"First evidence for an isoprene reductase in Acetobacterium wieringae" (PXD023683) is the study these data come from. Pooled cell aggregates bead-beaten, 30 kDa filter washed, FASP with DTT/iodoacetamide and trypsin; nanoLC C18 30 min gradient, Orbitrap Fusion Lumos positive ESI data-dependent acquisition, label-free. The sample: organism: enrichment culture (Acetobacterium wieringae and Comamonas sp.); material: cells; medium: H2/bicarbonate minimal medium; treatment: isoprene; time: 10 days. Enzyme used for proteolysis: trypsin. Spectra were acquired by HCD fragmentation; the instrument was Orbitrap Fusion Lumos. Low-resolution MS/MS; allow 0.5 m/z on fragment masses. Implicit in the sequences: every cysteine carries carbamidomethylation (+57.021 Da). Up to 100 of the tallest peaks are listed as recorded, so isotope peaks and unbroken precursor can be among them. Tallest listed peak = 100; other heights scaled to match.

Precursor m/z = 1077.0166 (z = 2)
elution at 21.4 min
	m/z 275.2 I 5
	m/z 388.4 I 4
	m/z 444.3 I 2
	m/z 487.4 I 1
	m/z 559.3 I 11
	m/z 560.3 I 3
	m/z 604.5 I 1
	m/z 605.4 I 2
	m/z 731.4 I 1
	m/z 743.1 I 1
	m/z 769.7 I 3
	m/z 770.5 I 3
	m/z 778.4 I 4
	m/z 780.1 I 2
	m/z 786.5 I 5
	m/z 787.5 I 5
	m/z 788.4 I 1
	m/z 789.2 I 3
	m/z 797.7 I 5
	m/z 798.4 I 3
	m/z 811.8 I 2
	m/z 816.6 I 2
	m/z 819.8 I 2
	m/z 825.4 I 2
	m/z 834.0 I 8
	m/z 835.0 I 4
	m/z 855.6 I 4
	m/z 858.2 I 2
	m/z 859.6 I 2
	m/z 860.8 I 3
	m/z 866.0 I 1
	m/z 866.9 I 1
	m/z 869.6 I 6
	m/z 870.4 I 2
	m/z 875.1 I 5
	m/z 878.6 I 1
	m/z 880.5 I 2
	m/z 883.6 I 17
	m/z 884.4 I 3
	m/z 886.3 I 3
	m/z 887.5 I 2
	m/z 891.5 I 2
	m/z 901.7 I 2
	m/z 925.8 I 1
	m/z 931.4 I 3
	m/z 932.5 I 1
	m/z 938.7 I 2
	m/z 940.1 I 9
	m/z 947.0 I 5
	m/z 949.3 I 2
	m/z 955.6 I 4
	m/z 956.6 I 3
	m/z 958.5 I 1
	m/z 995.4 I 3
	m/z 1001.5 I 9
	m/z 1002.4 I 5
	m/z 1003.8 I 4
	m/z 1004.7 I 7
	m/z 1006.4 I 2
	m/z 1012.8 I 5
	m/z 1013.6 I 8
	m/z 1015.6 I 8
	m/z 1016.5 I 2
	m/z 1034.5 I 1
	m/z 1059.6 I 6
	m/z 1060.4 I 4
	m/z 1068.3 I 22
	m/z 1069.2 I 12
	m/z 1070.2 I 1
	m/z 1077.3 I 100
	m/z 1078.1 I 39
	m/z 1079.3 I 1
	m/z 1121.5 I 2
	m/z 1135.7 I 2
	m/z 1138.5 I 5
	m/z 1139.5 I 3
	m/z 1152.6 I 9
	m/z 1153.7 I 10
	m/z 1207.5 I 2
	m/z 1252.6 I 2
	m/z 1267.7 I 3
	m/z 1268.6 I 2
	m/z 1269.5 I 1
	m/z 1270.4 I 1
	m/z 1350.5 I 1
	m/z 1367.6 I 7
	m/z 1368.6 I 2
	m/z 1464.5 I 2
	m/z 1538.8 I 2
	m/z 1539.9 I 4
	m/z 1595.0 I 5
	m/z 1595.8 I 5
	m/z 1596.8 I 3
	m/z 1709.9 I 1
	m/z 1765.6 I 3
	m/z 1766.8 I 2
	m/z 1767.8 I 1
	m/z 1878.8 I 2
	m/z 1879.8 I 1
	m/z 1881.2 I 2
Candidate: KDEADGGNVDHGGDGNQVIKK (confidence 99%)
Theoretical neutral mass: 2152.0145 Da
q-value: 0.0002
Observed mass: 2152.019 Da
Ions assigned: 275.2 -> y2, 388.4 -> y3, 444.3 -> b4, 487.4 -> y4, 559.3 -> b5, 560.3 -> b5 M+1, 786.5 -> y7, 787.5 -> b8, 788.4 -> b8 M+1, 834.0 -> b17²⁺, 855.6 -> y17²⁺, 883.6 -> y8-H2O or b18²⁺, 886.3 -> b9, 887.5 -> b9 M+1, 901.7 -> y8, 940.1 -> b19²⁺, 955.6 -> y19²⁺, 958.5 -> y9, 1001.5 -> b10, 1002.4 -> b10 M+1, 1015.6 -> y10, 1016.5 -> y10 M+1, 1068.3 -> parent-H2O²⁺, 1121.5 -> b11-NH3, 1135.7 -> y11-NH3, 1138.5 -> b11, 1139.5 -> b11 M+1, 1152.6 -> y11, 1252.6 -> b13, 1267.7 -> y12, 1268.6 -> y12 M+1, 1350.5 -> b14-NH3, 1367.6 -> b14, 1368.6 -> b14 M+1, 1538.8 -> b16, 1595.0 -> y16, 1595.8 -> y16 M+1, 1709.9 -> y17, 1878.8 -> b19, 1879.8 -> b19 M+1